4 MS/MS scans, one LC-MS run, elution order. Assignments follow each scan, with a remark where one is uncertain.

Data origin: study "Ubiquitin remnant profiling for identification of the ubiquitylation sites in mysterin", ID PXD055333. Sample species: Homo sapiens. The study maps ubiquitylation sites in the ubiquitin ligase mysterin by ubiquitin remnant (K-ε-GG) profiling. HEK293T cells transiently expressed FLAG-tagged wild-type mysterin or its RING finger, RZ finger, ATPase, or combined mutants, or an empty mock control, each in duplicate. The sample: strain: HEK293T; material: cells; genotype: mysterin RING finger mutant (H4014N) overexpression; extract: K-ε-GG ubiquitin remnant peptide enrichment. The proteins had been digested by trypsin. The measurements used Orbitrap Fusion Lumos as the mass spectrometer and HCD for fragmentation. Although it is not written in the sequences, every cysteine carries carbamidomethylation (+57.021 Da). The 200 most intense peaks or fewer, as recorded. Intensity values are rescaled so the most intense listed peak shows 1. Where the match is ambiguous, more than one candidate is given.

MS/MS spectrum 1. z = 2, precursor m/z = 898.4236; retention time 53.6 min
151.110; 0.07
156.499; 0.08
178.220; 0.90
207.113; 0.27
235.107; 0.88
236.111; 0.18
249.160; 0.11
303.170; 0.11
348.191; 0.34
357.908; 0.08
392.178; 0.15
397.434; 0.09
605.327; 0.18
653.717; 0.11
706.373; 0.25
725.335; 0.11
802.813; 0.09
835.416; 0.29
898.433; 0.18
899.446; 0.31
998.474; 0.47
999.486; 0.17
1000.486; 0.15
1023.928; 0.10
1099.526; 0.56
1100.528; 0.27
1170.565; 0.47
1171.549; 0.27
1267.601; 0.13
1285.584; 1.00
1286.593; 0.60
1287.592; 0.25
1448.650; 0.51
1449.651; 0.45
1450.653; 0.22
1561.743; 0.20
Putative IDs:
1. YALYDATYETK[GG]ESK: probable
Explained intensity: 73%; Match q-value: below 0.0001
Assignments:
207.113 → a2
235.107 → b2
236.111 → b2 iso1
348.191 → b3
605.327 → y4
706.373 → y5
835.416 → y6
998.474 → y7
999.486 → y7 iso1
1000.486 → y7 iso2
1099.526 → y8
1100.528 → y8 iso1
1170.565 → y9
1285.584 → y10
1286.593 → y10 iso1
1287.592 → y10 iso2
1448.650 → y11
1449.651 → y11 iso1
1450.653 → y11 iso2
1561.743 → y12

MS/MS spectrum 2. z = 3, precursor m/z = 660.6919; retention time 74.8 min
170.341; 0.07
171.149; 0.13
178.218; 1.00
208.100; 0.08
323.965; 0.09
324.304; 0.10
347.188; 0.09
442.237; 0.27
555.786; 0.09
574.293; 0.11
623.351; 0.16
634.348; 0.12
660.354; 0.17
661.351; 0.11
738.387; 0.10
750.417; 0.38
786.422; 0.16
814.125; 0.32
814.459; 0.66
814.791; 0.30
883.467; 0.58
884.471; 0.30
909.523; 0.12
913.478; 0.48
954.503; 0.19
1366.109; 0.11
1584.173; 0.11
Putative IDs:
1. LHVTALDYLAPYAK[GG]YK: likely
2. LHVTALDYLAPYAKYK[GG]: unlikely
The fragments leave the site open.
Organism: Homo sapiens
Assignments for the leading candidate:
442.237 → y6 2+
623.351 → y4
750.417 → b7
786.422 → y5
883.467 → y6
884.471 → y6 iso1
913.478 → b8
954.503 → y7

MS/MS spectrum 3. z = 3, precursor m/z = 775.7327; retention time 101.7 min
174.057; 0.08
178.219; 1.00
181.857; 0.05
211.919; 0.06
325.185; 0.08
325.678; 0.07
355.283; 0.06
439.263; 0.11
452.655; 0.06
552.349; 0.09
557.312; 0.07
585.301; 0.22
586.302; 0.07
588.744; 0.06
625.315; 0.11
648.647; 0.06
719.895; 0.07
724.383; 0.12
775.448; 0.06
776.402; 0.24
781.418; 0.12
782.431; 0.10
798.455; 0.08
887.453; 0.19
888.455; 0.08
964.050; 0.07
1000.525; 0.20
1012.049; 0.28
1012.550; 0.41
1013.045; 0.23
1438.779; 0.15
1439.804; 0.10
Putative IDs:
1. [Acetyl]-MEPPNLYPVK[GG]LYVYDLSK: probable
Explained intensity: 53%; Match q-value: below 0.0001; Organism: Homo sapiens
Assignments:
174.057 → b1
325.185 → int(PNL)
439.263 → int(PVK[GG])
552.349 → int(PVK[GG]L)
585.301 → int(PPNLY)
586.302 → int(PPNLY) iso1
625.315 → y5
719.895 → y11 2+
724.383 → y6
887.453 → y7
888.455 → y7 iso1
1000.525 → y8
1012.049 → y16 2+
1012.550 → y16 2+ iso1
1013.045 → y16 2+ iso2
1438.779 → y11

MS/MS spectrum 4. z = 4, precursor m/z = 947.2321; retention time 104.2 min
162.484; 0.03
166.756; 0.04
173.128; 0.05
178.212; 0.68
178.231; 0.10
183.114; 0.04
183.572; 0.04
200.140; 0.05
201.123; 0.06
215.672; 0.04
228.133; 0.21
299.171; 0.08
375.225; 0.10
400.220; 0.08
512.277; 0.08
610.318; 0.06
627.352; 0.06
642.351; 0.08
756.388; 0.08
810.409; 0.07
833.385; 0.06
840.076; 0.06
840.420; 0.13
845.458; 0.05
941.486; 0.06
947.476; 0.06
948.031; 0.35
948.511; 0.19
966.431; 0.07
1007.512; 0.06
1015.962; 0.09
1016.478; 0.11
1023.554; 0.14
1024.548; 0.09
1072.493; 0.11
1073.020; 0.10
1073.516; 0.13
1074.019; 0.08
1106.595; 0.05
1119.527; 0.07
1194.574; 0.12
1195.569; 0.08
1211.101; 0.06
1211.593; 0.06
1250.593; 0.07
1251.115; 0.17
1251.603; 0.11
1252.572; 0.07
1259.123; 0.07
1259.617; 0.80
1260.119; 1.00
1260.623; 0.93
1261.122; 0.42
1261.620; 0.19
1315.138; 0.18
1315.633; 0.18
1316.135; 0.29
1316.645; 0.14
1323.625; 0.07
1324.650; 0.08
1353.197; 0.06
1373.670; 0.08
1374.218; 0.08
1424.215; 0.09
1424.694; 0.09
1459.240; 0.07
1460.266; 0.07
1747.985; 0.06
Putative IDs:
1. LNATNIELATVQPGQNFHMFTK[GG]EELEEVIKDI: probable
Explained intensity: 57%; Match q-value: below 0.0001; Organism: Homo sapiens
Assignments:
173.128 → int(TV-CO)
183.114 → int(TV-H2O)
200.140 → a2
201.123 → int(TV)
228.133 → b2
299.171 → b3
375.225 → y3
400.220 → b4
610.318 → b6-NH3
627.352 → b6
756.388 → b7
840.076 → y20 3+
845.458 → y7
1023.554 → b10-H2O
1211.101 → y19 2+
1211.593 → y19 2+ iso1
1250.593 → y20-H2O 2+
1251.115 → y20-NH3 2+
1259.617 → y20 2+
1260.119 → y20 2+ iso1
1260.623 → y20 2+ iso2
1261.122 → y20 2+ iso3
1315.138 → y21-NH3 2+
1315.633 → y21-NH3 2+ iso1
1316.135 → y21-NH3 2+ iso2
1316.645 → y21-NH3 2+ iso3
1323.625 → y21 2+
1459.240 → y24 2+